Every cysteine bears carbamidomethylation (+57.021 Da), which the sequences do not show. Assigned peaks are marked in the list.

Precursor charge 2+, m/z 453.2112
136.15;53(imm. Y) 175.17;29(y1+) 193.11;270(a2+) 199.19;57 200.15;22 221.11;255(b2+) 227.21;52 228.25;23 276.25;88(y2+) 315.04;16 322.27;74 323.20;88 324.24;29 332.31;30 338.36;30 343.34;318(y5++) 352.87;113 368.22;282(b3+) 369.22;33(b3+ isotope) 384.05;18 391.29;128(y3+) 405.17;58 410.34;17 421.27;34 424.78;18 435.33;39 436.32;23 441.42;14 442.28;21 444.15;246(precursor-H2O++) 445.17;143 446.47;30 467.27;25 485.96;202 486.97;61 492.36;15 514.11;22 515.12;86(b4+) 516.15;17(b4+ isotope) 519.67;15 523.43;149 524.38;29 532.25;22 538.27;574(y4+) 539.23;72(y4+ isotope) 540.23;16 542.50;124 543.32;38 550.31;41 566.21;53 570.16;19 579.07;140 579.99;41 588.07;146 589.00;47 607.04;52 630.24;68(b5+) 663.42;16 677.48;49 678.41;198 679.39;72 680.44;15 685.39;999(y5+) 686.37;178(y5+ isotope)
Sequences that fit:
1) GYFFDTR (near certain)
Formula: C43H56N10O12; Mass error: -0.1 ppm; Backbone bonds with an ion: 5 of 6; Measured neutral mass: 904.408 Da; Stretches of unproven order: G1-Y2

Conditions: This sample is of Magallana gigas origin. Digestion of the proteins employed trypsin. Fragments were measured at unit resolution, so match them within 0.5 m/z.